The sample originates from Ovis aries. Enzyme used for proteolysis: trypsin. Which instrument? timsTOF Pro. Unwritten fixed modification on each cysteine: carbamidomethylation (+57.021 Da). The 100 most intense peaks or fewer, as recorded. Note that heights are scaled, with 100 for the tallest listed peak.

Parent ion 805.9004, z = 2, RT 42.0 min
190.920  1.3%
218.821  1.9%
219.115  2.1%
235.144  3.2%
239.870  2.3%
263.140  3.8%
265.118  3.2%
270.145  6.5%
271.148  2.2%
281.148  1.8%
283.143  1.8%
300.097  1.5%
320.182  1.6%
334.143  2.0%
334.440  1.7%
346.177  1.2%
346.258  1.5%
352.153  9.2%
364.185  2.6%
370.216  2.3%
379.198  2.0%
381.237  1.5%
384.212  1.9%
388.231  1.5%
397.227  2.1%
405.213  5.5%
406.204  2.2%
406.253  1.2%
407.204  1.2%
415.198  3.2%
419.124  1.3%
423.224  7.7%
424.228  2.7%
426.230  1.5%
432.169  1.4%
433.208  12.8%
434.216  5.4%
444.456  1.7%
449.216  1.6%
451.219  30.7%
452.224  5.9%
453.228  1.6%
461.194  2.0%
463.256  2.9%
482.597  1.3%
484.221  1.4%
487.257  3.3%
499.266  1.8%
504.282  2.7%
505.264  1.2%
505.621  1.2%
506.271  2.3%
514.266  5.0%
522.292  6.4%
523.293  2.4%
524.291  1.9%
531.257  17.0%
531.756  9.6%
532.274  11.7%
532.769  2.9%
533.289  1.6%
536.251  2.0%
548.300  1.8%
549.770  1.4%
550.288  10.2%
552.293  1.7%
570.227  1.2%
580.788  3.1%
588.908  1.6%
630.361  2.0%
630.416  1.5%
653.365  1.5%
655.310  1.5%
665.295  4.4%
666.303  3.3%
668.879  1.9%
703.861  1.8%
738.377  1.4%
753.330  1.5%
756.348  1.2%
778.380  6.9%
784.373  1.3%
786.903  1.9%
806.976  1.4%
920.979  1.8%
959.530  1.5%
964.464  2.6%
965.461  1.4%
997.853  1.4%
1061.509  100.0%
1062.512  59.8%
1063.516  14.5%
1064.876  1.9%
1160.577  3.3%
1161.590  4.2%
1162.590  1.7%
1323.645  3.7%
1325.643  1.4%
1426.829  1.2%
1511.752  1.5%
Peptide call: VSTYVPWIEETMR
Estimated probability: 99%
Mods: none
Elemental formula: C73H111N17O22S
Monoisotopic mass: 1609.7810 Da
Explained intensity: 76%
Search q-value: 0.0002
Measured neutral mass: 1609.786 Da
Ions assigned:
235.144 internal YV-CO
263.140 internal YV
265.118 internal TY
270.145 b3-H2O
271.148 b3-H2O+i
334.143 internal STY-H2O
346.177 internal TYV-H2O
352.153 internal STY
364.185 internal TYV
397.227 internal PWI
423.224 a4
424.228 a4+i
433.208 b4-H2O
434.216 b4-H2O+i
451.219 b4
452.224 b4+i
453.228 b4+2i
522.292 a5
523.293 a5+i
531.257 y8²⁺
531.756 y8²⁺+i
532.274 b5-H2O
536.251 y4
550.288 b5
580.788 y9²⁺
655.310 internal PWIEE
665.295 y5
666.303 y5+i
778.380 y6
964.464 y7
965.461 y7+i
1061.509 y8
1062.512 y8+i
1063.516 y8+2i
1160.577 y9
1161.590 y9+i
1162.590 y9+2i
1323.645 y10